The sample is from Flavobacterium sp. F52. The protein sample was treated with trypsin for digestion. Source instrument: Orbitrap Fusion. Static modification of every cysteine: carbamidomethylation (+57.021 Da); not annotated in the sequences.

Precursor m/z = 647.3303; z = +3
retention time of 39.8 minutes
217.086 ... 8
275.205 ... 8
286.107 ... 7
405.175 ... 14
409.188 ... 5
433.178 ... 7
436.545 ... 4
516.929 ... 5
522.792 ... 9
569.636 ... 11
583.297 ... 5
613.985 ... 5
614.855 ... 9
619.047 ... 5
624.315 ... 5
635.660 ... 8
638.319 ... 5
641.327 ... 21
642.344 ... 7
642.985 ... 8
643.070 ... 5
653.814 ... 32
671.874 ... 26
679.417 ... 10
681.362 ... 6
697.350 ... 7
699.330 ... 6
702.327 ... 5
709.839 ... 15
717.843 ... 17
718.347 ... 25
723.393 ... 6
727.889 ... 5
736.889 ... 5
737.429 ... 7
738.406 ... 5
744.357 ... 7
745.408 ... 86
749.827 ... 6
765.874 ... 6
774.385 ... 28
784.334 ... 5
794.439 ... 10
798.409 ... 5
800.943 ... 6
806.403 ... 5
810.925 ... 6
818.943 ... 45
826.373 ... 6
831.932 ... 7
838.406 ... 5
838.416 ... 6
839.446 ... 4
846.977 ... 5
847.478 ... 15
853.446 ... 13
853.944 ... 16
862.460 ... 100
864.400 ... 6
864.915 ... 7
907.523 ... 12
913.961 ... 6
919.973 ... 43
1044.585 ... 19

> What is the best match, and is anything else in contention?
TDSFFNALHLDYLQKK - 99%

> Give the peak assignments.
275.205 y2, 286.107 b3-H2O, 409.188 FFN internal, 522.792 y8^2, 614.855 y10^2, 641.327 parent-H2O^3, 671.874 y11^2, 679.417 y5, 736.889 y12-NH3^2, 745.408 y12^2, 794.439 y6, 818.943 y13^2, 853.446 y14-H2O^2, 853.944 y14-NH3^2, 862.460 y14^2, 907.523 y7, 919.973 y15^2, 1044.585 y8